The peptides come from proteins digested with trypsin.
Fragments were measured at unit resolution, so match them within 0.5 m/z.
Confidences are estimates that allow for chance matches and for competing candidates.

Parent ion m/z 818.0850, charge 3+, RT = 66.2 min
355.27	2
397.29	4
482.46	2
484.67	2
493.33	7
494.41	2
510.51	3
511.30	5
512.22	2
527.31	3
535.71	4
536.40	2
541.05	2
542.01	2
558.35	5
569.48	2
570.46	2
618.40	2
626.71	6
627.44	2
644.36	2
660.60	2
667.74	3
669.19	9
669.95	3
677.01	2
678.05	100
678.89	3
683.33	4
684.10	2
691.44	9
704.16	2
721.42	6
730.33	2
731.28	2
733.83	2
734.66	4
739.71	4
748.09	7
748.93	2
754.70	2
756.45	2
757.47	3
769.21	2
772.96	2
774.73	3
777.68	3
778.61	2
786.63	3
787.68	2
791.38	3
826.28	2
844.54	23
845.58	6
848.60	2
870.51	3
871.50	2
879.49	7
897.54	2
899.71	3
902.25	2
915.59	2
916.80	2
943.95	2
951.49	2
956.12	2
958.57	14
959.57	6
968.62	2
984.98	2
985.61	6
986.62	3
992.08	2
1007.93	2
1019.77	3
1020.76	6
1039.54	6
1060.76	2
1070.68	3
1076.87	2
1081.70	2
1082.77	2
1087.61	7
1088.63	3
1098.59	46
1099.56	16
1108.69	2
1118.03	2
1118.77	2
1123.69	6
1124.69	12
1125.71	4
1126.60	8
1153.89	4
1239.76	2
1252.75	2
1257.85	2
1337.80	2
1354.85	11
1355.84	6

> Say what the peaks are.
678.05 y13^2, 1098.59 b9, 844.54 y8, 1099.56 b9 iso1, 958.57 y9, 1354.85 y13, 669.19 y13-H2O^2, 1087.61 y10, 748.09 b13^2, 845.58 y8 iso1, 985.61 b8, 959.57 y9 iso1, 1355.84 y13 iso1, 734.66 y14^2, 986.62 b8 iso1, 870.51 b7, 1088.63 y10 iso1, 1239.76 y12-H2O, 756.45 b6, 871.50 b7 iso1

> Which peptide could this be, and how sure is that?
- LDHNYLNDIPGLENPTSEVLAK (99%)